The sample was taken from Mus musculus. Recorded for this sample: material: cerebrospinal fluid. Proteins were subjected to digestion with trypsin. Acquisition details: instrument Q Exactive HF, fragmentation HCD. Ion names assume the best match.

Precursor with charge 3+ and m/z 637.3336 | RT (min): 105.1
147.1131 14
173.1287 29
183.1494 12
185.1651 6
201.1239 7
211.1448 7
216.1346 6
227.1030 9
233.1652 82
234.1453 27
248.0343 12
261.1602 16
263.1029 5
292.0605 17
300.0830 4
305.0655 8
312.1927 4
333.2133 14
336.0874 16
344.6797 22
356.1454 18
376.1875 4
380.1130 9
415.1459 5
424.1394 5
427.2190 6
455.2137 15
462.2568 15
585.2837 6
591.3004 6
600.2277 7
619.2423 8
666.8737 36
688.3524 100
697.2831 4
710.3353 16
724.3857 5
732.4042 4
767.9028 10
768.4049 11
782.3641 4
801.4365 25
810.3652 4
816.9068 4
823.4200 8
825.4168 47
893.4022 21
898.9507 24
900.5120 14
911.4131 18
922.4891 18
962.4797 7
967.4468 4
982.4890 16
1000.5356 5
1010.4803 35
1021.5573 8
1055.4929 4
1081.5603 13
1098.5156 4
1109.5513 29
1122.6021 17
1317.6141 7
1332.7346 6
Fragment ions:
* 147.1131 = y1 +K
* 234.1453 = y2 +S
* 333.2133 = y3 +V
* 462.2568 = y4 +E
* 591.3004 = y5 +E
* 688.3524 = y6 +P
* 344.6797 = y6²⁺
* 801.4365 = y7 +L
* 900.5120 = y8 +V
* 724.3857 = y13²⁺
* 767.9028 = y14²⁺ +S
* 825.4168 = y15²⁺ +D
* 898.9507 = y16²⁺ +F
* 261.1602 = b2 +LF
* 376.1875 = b3 +D
* 600.2277 = b5 +SD[Cation:Na]
* 697.2831 = b6 +P
* 810.3652 = b7 +I
* 911.4131 = b8 +T
* 1010.4803 = b9 +V
* 1109.5513 = b10 +V
* 216.1346 = y2-H2O
* 816.9068 = y15-NH3²⁺
* 893.4022 = b8-H2O
* 233.1652 = a2
* 982.4890 = a9
* 1081.5603 = a10
* 173.1287 = int(TV-CO)
* 183.1494 = int(PI-CO)
* 201.1239 = int(TV)
* 211.1448 = int(PI)
* 227.1030 = int(PE)
* 263.1029 = int(FD)
* 312.1927 = int(PIT)
* 356.1454 = int(PEE)
* 455.2137 = int(PEEV)
* 768.4049 = y14²⁺ 13C
Call: LFDSDPITVVLPEEVSK + a sodium ion in place of a proton (+21.982 Da) (site open) (high, 90%)
Protein match: Clusterin (Clu, Q06890) | Residues: 408-424 | Organism: Mus musculus | Neutral mass: 1908.979 Da